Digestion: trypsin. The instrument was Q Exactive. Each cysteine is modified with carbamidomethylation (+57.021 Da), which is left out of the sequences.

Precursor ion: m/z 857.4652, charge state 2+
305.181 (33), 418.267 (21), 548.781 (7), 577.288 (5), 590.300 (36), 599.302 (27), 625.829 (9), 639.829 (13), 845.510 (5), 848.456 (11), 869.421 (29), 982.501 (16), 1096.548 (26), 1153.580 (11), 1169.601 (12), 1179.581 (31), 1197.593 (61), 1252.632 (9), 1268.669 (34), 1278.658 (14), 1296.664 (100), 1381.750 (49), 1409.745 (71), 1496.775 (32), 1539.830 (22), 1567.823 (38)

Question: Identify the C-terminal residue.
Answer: The residue is lysine (K).

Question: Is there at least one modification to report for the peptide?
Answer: No, nothing to report.

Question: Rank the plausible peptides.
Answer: ASYLRYDLNTVISAK
Conf.: confident
Also possible: none

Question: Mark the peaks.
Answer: y3 305.18 | y4 418.27 | b9^2 548.78 | b10-18^2 590.30 | b10^2 599.30 | b11-18^2 639.83 | y8 845.51 | precursor-18^2 848.46 | b7 869.42 | b8 982.50 | b9 1096.55 | a10 1169.60 | b10-18 1179.58 | b10 1197.59 | a11 1268.67 | b11-18 1278.66 | b11 1296.66 | a12 1381.75 | b12 1409.75 | b13 1496.78 | a14 1539.83 | b14 1567.82